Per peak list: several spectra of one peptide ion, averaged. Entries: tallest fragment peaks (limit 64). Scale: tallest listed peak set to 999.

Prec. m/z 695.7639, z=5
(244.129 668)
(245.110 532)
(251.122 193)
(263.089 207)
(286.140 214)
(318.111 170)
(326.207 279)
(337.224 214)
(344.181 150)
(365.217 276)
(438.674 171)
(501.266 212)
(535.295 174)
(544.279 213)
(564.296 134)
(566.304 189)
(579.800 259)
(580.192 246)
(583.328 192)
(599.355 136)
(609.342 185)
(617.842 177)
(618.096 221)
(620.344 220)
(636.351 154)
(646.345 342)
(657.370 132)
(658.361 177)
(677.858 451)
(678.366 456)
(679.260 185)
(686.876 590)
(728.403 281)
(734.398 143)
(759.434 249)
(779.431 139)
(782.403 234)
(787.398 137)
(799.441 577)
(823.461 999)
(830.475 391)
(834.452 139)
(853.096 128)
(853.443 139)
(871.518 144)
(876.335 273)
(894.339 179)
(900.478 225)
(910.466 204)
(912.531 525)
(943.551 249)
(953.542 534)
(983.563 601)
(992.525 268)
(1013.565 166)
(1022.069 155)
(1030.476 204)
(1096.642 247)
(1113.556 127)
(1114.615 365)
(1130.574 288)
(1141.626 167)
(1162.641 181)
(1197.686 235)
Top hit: MMMGEVQSLPSAGLHPALQDALTLALAARPQEK
P(correct): 0.90
Runners-up: none found
Formula: C150H252N42O46S3 | Source protein: N-acetylneuraminate anomerase NanQ (nanQ, P45424)
Peaks accounted for: 501.266: y4 | 657.370: y5 +R | 728.403: y6 +A | 799.441: y7 +A | 912.531: y8 +L | 983.563: y9 +A | 1096.642: y10 +L | 1197.686: y11 +T | 599.355: y11 2+ | 953.542: y18 2+ | 1022.069: y19 2+ +H | 823.461: y24 3+ | 263.089: b2 +MM | 580.192: b5 +MGE | 679.260: b6 +V | 894.339: b8 +QS | 782.403: y7-NH3 | 1013.565: y19-NH3 2+ | 876.335: b8-H2O | 286.140: int GEV | 318.111: int MGE

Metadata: Species sampled: Escherichia coli. Fragmented using HCD.